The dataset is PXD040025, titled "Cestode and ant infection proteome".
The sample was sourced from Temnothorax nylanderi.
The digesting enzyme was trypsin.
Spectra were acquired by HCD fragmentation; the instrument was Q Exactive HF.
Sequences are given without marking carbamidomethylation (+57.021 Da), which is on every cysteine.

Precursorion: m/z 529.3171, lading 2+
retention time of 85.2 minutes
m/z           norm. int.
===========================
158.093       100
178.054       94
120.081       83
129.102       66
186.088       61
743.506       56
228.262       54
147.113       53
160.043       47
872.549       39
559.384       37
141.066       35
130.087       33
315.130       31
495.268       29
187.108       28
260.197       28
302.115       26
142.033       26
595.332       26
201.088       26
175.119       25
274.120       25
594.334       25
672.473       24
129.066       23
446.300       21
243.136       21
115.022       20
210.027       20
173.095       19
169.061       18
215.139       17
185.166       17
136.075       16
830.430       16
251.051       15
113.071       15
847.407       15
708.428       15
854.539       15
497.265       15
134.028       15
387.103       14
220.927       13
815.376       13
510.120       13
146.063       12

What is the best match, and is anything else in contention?
NAEALISVLK
Assignment confidence: 99%
Alternative assignments: -

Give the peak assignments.
m/z 129.102: y1-H2O
m/z 130.087: y1-NH3
m/z 147.113: y1
m/z 158.093: a2
m/z 169.061: b2-NH3
m/z 186.088: b2
m/z 260.197: y2
m/z 315.130: b3
m/z 446.300: y4
m/z 559.384: y5
m/z 594.334: b6-H2O
m/z 672.473: y6
m/z 743.506: y7
m/z 854.539: y8-H2O
m/z 872.549: y8

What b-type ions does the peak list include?
b2 and b3.